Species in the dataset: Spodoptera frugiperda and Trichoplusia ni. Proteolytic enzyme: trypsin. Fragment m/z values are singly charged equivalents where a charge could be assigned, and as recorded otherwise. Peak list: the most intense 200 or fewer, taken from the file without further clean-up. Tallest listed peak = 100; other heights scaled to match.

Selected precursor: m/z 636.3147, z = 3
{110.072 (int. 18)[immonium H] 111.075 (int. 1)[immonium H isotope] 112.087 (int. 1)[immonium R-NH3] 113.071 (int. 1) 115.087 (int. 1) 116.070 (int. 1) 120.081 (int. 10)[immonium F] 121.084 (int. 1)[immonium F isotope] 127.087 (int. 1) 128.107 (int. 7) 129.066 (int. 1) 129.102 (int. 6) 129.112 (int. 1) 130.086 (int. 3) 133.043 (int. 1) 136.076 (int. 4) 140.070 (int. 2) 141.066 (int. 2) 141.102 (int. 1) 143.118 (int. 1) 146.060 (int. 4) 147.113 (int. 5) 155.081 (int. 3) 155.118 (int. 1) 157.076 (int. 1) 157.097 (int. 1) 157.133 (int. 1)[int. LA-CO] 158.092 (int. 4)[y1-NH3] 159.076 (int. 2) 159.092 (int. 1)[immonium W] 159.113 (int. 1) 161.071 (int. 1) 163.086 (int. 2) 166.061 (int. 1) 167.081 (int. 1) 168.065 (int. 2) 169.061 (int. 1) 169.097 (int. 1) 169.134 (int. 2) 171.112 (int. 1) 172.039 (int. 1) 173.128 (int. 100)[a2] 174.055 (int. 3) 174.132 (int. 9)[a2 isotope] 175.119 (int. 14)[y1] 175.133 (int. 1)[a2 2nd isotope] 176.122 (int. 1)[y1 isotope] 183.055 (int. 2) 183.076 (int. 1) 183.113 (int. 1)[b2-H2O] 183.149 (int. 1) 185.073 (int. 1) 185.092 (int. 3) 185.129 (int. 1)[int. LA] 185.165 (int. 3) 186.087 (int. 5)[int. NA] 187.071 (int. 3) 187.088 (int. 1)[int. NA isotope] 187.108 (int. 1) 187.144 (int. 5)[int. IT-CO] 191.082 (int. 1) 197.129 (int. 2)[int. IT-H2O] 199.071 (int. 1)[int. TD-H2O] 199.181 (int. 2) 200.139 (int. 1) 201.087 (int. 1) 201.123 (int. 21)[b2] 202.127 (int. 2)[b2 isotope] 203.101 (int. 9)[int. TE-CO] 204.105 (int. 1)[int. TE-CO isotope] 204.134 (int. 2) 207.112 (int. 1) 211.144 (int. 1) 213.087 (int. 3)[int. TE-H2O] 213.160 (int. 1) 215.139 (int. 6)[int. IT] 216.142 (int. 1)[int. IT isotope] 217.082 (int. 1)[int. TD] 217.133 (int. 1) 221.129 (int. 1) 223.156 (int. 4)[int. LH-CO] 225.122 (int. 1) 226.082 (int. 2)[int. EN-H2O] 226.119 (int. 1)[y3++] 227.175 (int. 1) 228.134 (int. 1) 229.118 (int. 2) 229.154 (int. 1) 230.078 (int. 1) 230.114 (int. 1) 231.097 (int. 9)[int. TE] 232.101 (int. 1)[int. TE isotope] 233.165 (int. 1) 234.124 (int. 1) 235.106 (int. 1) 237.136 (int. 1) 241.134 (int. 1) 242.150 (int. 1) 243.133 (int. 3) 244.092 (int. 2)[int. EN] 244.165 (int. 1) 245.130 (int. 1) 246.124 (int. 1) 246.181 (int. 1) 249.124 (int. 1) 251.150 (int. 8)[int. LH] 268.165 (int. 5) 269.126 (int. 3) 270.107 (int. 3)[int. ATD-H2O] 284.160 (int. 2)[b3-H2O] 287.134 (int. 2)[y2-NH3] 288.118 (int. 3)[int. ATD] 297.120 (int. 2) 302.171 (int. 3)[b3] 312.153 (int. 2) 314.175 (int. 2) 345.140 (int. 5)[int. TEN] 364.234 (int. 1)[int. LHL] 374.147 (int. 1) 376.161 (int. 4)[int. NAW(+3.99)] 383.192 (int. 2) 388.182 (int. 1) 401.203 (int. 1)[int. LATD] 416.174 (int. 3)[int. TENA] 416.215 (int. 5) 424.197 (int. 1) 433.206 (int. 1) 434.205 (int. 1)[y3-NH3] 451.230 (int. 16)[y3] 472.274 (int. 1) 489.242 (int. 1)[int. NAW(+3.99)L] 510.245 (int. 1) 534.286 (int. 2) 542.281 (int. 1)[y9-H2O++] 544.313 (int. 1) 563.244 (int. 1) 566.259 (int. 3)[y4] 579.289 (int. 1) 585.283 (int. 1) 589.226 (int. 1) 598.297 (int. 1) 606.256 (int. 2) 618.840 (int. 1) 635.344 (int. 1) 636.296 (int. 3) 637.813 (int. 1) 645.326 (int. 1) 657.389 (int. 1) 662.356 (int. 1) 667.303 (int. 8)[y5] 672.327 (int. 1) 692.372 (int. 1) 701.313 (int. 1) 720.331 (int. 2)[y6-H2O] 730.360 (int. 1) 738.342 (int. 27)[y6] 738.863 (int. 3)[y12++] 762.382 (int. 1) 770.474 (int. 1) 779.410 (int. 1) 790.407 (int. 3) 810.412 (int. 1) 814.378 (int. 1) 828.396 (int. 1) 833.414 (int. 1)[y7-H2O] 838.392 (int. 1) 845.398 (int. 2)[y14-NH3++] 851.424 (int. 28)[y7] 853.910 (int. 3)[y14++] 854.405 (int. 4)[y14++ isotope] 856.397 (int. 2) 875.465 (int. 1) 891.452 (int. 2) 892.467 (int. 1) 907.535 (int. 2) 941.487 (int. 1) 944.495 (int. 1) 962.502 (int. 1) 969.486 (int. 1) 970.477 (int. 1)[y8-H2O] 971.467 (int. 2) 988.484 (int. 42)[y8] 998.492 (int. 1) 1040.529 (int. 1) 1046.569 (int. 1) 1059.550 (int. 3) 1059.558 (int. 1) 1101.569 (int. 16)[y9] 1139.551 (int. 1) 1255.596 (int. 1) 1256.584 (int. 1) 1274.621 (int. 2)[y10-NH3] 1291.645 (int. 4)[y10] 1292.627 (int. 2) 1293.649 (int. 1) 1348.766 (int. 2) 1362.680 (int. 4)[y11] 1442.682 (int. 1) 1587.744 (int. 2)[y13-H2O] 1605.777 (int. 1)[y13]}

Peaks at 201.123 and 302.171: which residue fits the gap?
Observed difference: 101.048. Matching residue: threonine (T). Residue mass: 101.048.

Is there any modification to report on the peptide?
Yes, specifically oxidation to kynurenine on W7.

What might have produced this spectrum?
SITENAW(+3.99)LHLATDFER
Posterior probability: 90%

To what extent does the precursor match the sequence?
Calculated m/z: 636.3146; error: +0.1 ppm.

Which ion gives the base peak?
The ion at m/z 173.128 is a2, corresponding to the first 2 residues (SI), charge 1+, minus CO.

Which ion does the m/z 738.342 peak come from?
Ion: y6. m/z: 738.342. Corresponds to the last 6 residues (ATDFER), charge 1+.